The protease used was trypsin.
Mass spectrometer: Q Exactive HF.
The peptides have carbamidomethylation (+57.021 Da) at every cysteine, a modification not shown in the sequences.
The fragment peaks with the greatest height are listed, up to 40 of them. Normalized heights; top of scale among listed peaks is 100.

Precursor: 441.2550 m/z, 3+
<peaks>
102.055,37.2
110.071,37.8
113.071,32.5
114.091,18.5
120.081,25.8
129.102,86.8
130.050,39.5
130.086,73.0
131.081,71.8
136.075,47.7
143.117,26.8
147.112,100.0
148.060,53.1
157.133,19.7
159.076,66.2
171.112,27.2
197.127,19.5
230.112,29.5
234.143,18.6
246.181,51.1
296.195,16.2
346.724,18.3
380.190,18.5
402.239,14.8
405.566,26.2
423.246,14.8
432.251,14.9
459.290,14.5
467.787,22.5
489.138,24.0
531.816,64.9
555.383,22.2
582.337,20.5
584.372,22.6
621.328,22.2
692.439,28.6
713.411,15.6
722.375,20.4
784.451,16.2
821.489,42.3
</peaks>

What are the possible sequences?
ASTGAIEHIPVVK
Estimated confidence: 0.99

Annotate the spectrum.
147.112 y1; 246.181 y2; 555.383 y5; 692.439 y6; 346.724 y6(2+); 821.489 y7; 467.787 y8(2+); 531.816 y10(2+); 582.337 y11(2+); 159.076 b2; 129.102 y1-H2O; 130.086 y1-NH3; 402.239 y7-H2O(2+); 131.081 a2; 197.127 internal-PV; 230.112 internal-TGA; 296.195 internal-PVV; 380.190 internal-IEH; 102.055 imm E; 110.071 imm H

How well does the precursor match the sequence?
From the calculated m/z, 441.2540, an error of +2.3 ppm follows.

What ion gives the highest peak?
The identity of the m/z 147.112 peak is y1: the last residue (K), charge 1+.

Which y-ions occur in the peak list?
y1, y2, y5, y6, y7, y8, y10 and y11.

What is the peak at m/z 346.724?
m/z 346.724 represents y6(2+), namely the last 6 residues (HIPVVK), charge 2+.